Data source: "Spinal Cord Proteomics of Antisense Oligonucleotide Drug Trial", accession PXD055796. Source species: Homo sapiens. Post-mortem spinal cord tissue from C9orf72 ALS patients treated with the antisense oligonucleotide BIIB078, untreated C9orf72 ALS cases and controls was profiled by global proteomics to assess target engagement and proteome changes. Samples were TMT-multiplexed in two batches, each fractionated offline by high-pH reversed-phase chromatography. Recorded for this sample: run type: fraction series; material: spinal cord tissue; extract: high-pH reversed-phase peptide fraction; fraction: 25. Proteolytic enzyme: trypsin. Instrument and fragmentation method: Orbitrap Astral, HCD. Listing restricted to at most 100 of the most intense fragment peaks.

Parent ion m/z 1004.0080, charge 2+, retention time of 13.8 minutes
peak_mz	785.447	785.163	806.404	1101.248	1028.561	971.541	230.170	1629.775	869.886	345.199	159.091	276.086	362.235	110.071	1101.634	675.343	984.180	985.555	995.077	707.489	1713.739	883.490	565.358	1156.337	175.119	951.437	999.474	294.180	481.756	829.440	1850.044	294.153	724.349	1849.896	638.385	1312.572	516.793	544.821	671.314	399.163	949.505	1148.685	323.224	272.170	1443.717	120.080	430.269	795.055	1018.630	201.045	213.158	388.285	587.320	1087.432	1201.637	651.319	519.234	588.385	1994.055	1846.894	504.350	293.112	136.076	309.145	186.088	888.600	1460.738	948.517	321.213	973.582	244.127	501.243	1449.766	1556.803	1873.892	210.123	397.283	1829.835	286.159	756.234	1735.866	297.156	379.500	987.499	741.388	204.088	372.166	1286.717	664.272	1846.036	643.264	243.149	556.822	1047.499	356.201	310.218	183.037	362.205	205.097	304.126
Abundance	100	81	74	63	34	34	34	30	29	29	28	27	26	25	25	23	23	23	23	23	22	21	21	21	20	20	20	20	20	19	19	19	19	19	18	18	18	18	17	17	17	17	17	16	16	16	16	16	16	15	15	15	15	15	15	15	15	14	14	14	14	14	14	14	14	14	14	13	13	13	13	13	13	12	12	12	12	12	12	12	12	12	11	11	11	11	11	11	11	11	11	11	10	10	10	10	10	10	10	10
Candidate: [TMTpro]-GYLFWTEWGQYPR (confidence 0.99)
Modifications: a TMTpro tag on the N-terminus; Calculated mass: 2006.0011 Da; Error: +0.2 ppm; Cleavages seen: 7 of 12; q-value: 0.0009; Neutral mass: 2006.001 Da
Peak identities: 120.080 immonium F; 136.076 immonium Y; 159.091 immonium W; 175.119 y1; 272.170 y2; 362.235 b1; 638.385 b3; 785.447 b4; 806.404 y6; 971.541 b5; 1201.637 b7; 1735.866 b11